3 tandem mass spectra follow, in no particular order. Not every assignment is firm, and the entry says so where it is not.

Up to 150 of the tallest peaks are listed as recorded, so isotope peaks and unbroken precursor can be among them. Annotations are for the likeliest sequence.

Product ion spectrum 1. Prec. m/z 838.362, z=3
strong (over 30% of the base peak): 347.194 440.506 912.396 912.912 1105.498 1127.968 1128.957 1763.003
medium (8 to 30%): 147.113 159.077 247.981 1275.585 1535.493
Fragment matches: 1105.498 is b10+ | 1127.968 is y19++ | 159.077 is b2+ | 147.113 is y1+
ID: ASVKNKC(+57.02)DDSWDDGIDEEDVSK via the M+1 peak - low, 60%
Precursor neutral mass: 2512.064 Da (M+1 peak)

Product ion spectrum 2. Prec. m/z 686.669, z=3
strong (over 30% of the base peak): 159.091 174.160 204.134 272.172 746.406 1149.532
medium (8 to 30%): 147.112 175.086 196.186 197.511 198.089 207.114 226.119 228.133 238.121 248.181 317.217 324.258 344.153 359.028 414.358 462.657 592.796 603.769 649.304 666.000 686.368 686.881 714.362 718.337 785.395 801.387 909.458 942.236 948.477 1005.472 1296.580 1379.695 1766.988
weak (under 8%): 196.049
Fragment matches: 746.406 is y8+ | 159.091 is imm W | 1149.532 is b10+ | 204.134 is y2+ | 147.112 is y1+ | 801.387 is b6+ | 317.217 is y3+ | 714.362 is b5+ | 909.458 is y9+ | 948.477 is y10-H2O+ | 1005.472 is b8+
ID: EREIWSFGSGYGGN(+0.98)SILGK - high, 90%
Molecular formula: C92H136N24O30 | Precursor neutral mass: 2056.985 Da

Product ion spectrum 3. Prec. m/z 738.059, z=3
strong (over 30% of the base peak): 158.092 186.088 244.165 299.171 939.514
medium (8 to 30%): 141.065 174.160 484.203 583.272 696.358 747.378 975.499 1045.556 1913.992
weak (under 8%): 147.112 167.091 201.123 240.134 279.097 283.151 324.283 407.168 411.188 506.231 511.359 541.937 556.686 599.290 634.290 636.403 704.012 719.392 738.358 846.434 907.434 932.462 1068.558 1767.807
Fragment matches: 939.514 is y8+ | 244.165 is y2+ | 186.088 is b2+ | 158.092 is a2+ | 299.171 is b3+ | 1913.992 is y16+ | 696.358 is internal PQEEVL | 583.272 is internal PQEEV | 484.203 is internal EPQE | 747.378 is internal PDH(+57.02)VQI | 147.112 is y1+ | 634.290 is internal PDH(+57.02)VQ | 407.168 is internal PDH(+57.02) | 1068.558 is y9+ | 932.462 is b8+
ID: NALPDH(+57.02)VQIVEPQEEVLPK - very low, 35%; else NALPD(+57.02)HVQIVEPQEEVLPK - very low, 5%
These differ only in where the modification sits.
Precursor neutral mass: 2211.155 Da

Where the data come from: Species: Caenorhabditis elegans. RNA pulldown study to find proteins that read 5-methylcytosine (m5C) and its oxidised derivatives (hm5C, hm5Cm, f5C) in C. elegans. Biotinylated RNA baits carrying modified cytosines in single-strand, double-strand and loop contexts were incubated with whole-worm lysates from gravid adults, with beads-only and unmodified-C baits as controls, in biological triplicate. Peptides were generated by digestion with trypsin. The instrument was Q Exactive. Where isotope peaks gave a fragment's charge, it was converted to its singly charged m/z.